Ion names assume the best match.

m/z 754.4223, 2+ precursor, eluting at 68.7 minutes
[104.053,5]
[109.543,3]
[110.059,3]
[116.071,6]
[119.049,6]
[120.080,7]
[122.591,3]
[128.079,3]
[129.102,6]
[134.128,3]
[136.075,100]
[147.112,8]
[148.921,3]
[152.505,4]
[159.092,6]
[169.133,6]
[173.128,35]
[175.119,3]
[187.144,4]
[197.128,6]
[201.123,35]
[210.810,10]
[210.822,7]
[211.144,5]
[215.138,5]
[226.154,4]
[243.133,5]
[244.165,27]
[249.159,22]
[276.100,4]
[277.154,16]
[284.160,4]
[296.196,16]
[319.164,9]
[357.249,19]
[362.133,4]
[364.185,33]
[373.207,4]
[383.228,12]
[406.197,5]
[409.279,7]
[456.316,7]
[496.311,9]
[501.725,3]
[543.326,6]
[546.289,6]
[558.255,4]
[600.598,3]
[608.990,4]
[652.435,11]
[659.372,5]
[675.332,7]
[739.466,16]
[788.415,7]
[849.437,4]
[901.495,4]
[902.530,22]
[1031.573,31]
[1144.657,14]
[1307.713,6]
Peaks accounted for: 129.102 = y1-H2O, 136.075 = Imm-Y, 147.112 = y1, 169.133 = int(PV-CO), 173.128 = a2, 197.128 = int(PV), 201.123 = b2, 211.144 = int(LP), 215.138 = int(LE-CO), 226.154 = y2-H2O, 243.133 = int(LE), 244.165 = y2, 249.159 = int(LY-CO), 277.154 = int(LY), 284.160 = int(SPV), 296.196 = int(PVV), 357.249 = y3, 364.185 = b3, 383.228 = int(SPVV), 406.197 = int(YLE), 409.279 = int(PVVL), 456.316 = y4, 652.435 = y6, 739.466 = y7, 902.530 = y8, 1031.573 = y9, 1144.657 = y10, 1307.713 = y11
First choice: SLYLEYSPVVLPK [confident, 99%]
Modified residues: none; Precursor error: -2.2 ppm; Share of listed intensity explained: 75%; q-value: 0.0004; Source protein: Xaa-Pro aminopeptidase 1-like (LOC116306636, A0A6P8J514); Neutral mass: 1506.830 Da; Cleavage: one end was not made by the enzyme

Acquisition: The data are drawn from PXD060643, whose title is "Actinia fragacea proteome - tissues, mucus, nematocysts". The sample was taken from Actinia fragacea. Conditions of this sample: material: nematocysts; extract: SDT buffer protein extract, trypsin digest. Protease for the digest: trypsin. MS/MS acquired on Q Exactive HF.